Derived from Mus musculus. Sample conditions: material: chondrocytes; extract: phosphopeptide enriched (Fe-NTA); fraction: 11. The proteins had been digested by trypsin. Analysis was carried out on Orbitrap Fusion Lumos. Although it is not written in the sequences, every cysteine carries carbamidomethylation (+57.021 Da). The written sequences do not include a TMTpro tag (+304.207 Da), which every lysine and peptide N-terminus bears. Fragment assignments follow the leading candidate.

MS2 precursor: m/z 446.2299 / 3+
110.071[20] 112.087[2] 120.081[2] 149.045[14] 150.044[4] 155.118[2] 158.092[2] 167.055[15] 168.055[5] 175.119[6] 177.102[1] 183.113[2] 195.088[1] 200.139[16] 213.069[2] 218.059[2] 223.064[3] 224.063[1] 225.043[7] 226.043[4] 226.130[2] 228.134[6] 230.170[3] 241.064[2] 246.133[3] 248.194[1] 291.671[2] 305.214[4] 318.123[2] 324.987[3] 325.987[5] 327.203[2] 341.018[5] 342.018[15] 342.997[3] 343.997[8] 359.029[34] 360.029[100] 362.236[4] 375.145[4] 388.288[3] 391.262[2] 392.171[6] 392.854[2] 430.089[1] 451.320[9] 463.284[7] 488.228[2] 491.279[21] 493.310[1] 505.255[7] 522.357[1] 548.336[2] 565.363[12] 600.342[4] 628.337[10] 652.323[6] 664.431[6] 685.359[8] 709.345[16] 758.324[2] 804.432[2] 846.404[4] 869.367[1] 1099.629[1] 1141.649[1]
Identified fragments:
* 175.119 = y1
* 392.171 = y3
* 505.255 = y4
* 652.323 = y5
* 709.345 = y6
* 846.404 = y7
* 488.228 = y8++
* 362.236 = b1
* 491.279 = b2
* 628.337 = b3
* 685.359 = b4
* 158.092 = y1-NH3
* 318.123 = y2-NH3
* 375.145 = y3-NH3
* 463.284 = a2
* 600.342 = a3
* 110.071 = imm(H)
* 112.087 = imm(R-NH3)
* 120.081 = imm(F)
* 305.214 = whole tag
First choice: GEHGFIGCR
Match confidence: 99%
Calculated mass: 1335.6678 Da
Mass error: +0.0 ppm
Source protein: Fascin (Fscn1, Q61553)
Protein's organism: Mus musculus
Measured neutral mass: 1335.668 Da